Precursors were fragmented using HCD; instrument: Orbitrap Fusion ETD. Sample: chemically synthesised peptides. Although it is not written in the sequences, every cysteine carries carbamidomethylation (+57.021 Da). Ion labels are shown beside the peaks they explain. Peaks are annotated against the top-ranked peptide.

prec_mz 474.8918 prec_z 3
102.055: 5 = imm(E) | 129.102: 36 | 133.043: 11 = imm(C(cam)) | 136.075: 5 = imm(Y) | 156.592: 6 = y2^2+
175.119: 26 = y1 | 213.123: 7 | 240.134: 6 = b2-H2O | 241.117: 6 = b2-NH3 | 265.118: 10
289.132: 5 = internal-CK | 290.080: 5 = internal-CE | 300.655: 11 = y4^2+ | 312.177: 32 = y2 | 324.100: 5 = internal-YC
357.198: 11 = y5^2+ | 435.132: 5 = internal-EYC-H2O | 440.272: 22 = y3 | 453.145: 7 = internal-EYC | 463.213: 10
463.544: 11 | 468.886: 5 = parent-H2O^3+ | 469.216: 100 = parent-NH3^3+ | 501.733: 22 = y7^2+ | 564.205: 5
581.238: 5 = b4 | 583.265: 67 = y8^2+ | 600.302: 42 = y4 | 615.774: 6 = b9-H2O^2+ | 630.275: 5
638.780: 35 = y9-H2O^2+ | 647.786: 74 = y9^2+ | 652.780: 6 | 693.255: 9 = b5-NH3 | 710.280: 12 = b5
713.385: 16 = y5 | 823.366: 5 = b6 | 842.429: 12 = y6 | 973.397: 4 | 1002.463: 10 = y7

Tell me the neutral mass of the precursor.
1421.654 Da, obtained as 3 × (m/z − 1.00728).

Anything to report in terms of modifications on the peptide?
No, there is none to report.

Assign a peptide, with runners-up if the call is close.
1. KEYCELCKHR, very high

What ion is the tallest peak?
Peak m/z 469.216 -> parent-NH3^3+: the whole peptide after loss of ammonia.

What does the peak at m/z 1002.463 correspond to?
Ion y7 is the peak at m/z 1002.463: the last 7 residues (CELCKHR), charge 1+.